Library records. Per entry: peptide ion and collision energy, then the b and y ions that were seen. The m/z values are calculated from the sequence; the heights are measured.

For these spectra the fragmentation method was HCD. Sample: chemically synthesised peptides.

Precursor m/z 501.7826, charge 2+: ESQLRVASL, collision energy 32
132.102 [75] <y1>
217.082 [7] <b2>
219.134 [100] <y2>
345.140 [5] <b3>
357.201 [1] <b6 2+>
389.239 [1] <y4>
458.225 [1] <b4>
545.341 [61] <y5>
614.326 [20] <b5>
658.425 [69] <y6>
713.394 [11] <b6>
784.431 [32] <b7>
786.483 [48] <y7>
871.463 [17] <b8>
873.515 [19] <y8>

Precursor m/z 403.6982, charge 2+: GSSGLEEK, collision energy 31
145.061 [31] <b2>
147.113 [100] <y1>
259.645 [3] <y4 2+>
276.155 [45] <y2>
331.671 [3] <y6 2+>
405.198 [19] <y3>
518.282 [24] <y4>
575.304 [47] <y5>
662.336 [46] <y6>

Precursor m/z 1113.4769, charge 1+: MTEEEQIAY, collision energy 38
182.081 [22] <y1>
233.095 [100] <b2>
253.118 [16] <y2>
362.138 [80] <b3>
491.181 [86] <b4>
620.223 [31] <b5>
748.282 [5] <b6>

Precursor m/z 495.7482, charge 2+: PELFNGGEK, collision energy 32
147.113 [10] <y1>
227.103 [69] <b2>
276.155 [3] <y2>
333.177 [6] <y3>
340.187 [15] <b3>
390.198 [18] <y4>
504.241 [24] <y5>
651.310 [49] <y6>
764.394 [100] <y7>
844.384 [2] <b8>
893.436 [75] <y8>

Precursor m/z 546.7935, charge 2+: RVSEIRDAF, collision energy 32
166.086 [27] <y1>
237.123 [6] <y2>
256.177 [4] <b2>
343.209 [3] <b3>
371.222 [22] <b6 2+>
428.735 [100] <b7 2+>
464.254 [22] <b8 2+>
472.251 [55] <b4>
508.251 [4] <y4>
585.336 [18] <b5>
621.336 [52] <y5>
750.378 [2] <y6>
837.410 [29] <y7>
936.479 [25] <y8>

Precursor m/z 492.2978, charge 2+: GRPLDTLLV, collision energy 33
118.086 [17] <y1>
214.130 [3] <b2>
231.170 [27] <y2>
320.674 [6] <b6 2+>
377.216 [6] <b7 2+>
433.758 [7] <b8 2+>
539.294 [21] <b5>
640.341 [63] <b6>
753.425 [100] <b7>
866.509 [22] <b8>

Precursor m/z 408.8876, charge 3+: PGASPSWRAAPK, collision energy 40
147.113 [74] <y1>
155.081 [96] <b2>
226.119 [45] <b3>
244.166 [100] <y2>
313.151 [21] <b4>
315.203 [6] <y3>
386.240 [7] <y4>
408.230 [8] <y7 2+>
420.212 [41] <b8 2+>
455.730 [19] <b9 2+>
456.756 [59] <y8 2+>
491.249 [6] <b10 2+>
500.272 [15] <y9 2+>
542.341 [7] <y5>
815.452 [56] <y7>
912.505 [74] <y8>
999.537 [21] <y9>

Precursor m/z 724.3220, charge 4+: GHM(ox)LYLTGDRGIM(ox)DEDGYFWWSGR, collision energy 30
175.119 [8] <y1>
195.088 [22] <b2>
232.140 [9] <y2>
319.172 [32] <y3>
342.123 [14] <b3>
346.169 [5] <y5 2+>
419.703 [8] <y6 2+>
455.207 [10] <b4>
505.252 [100] <y4>
618.270 [11] <b5>
665.832 [5] <b12 2+>
691.331 [99] <y5>
731.354 [8] <b6>
739.350 [9] <b13 2+>
796.863 [17] <b14 2+>
832.402 [4] <b7>
838.399 [66] <y6>
861.385 [4] <b15 2+>
918.898 [11] <b16 2+>
947.409 [51] <b17 2+>
1001.463 [4] <y7>
1028.941 [25] <b18 2+>
1058.484 [7] <y8>
1102.475 [15] <b19 2+>
1173.511 [8] <y9>

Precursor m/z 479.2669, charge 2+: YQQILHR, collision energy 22
175.119 [14] <y1>
292.129 [52] <b2>
312.178 [18] <y2>
333.706 [6] <y5 2+>
397.735 [18] <y6 2+>
420.188 [18] <b3>
425.262 [27] <y3>
533.272 [8] <b4>
538.346 [30] <y4>
646.356 [4] <b5>
666.405 [100] <y5>
783.415 [8] <b6>
794.463 [4] <y6>

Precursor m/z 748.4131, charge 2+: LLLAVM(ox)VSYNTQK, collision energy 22
147.113 [10] <y1>
227.175 [59] <b2>
275.171 [6] <y2>
340.259 [44] <b3>
376.219 [18] <y3>
411.297 [46] <b4>
490.262 [22] <y4>
493.734 [3] <y8 2+>
510.365 [38] <b5>
543.268 [18] <y9 2+>
578.787 [13] <y10 2+>
635.329 [93] <y11 2+>
653.325 [27] <y5>
657.400 [26] <b6>
691.871 [11] <y12 2+>
740.357 [89] <y6>
756.469 [40] <b7>
839.426 [41] <y7>
843.501 [9] <b8>
986.461 [100] <y8>
1006.564 [4] <b9>
1085.530 [64] <y9>
1120.607 [9] <b10>
1156.567 [62] <y10>
1221.655 [4] <b11>
1269.651 [26] <y11>
1349.713 [3] <b12>

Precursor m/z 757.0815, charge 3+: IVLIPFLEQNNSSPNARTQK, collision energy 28
147.113 [1] <y1>
213.160 [37] <b2>
275.171 [1] <y2>
326.244 [49] <b3>
376.219 [1] <y3>
407.730 [1] <y7 2+>
439.328 [6] <b4>
451.246 [1] <y8 2+>
494.762 [1] <y9 2+>
532.320 [1] <y4>
551.784 [1] <y10 2+>
603.357 [1] <y5>
608.805 [1] <y11 2+>
672.834 [1] <y12 2+>
737.356 [2] <y13 2+>
793.898 [4] <y14 2+>
814.453 [3] <y7>
867.432 [3] <y15 2+>
901.485 [1] <y8>
915.958 [100] <y16 2+>
972.500 [9] <y17 2+>
988.517 [1] <y9>
1029.042 [17] <y18 2+>
1078.577 [2] <y19 2+>
1102.560 [1] <y10>
1216.603 [1] <y11>
1344.661 [1] <y12>
1473.704 [1] <y13>
1830.909 [1] <y16>

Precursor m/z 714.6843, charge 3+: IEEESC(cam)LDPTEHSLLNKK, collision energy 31
147.113 [15] <y1>
243.134 [100] <b2>
275.208 [10] <y2>
372.177 [21] <b3>
389.251 [16] <y3>
420.259 [3] <y7 2+>
484.780 [2] <y8 2+>
501.219 [7] <b4>
502.335 [12] <y4>
535.304 [4] <y9 2+>
583.830 [82] <y10 2+>
615.419 [6] <y5>
641.344 [28] <y11 2+>
697.886 [19] <y12 2+>
702.451 [14] <y6>
748.282 [2] <b6>
777.901 [21] <y13 2+>
821.417 [54] <y14 2+>
839.510 [14] <y7>
885.938 [23] <y15 2+>
950.459 [56] <y16 2+>
968.552 [8] <y8>
998.470 [4] <b17 2+>
1014.981 [24] <y17 2+>
1069.600 [3] <y9>
1166.653 [52] <y10>
1281.680 [16] <y11>
1394.764 [5] <y12>

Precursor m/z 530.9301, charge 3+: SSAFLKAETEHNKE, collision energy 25
148.060 [17] <y1>
175.071 [39] <b2>
246.108 [9] <b3>
264.132 [8] <y4 2+>
276.155 [3] <y2>
328.654 [2] <y5 2+>
379.177 [8] <y6 2+>
390.198 [6] <y3>
393.177 [6] <b4>
417.721 [1] <b8 2+>
443.699 [1] <y7 2+>
468.245 [1] <b9 2+>
479.217 [8] <y8 2+>
506.261 [4] <b5>
527.257 [11] <y4>
532.767 [1] <b10 2+>
543.265 [25] <y9 2+>
599.807 [46] <y10 2+>
601.296 [4] <b11 2+>
656.300 [3] <y5>
658.318 [3] <b12 2+>
673.341 [61] <y11 2+>
705.393 [1] <b7>
708.859 [100] <y12 2+>
722.365 [11] <b13 2+>
752.376 [18] <y13 2+>
757.348 [5] <y6>
834.436 [3] <b8>
886.390 [1] <y7>
935.483 [1] <b9>
957.427 [4] <y8>
1064.526 [2] <b10>
1085.522 [1] <y9>

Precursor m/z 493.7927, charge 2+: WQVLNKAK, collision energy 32
147.113 [12] <y1>
218.150 [9] <y2>
315.145 [43] <b2>
346.245 [8] <y3>
400.753 [3] <y7 2+>
414.214 [9] <b3>
460.288 [14] <y4>
573.372 [35] <y5>
672.440 [100] <y6>
769.436 [1] <b6>
800.499 [26] <y7>
840.473 [3] <b7>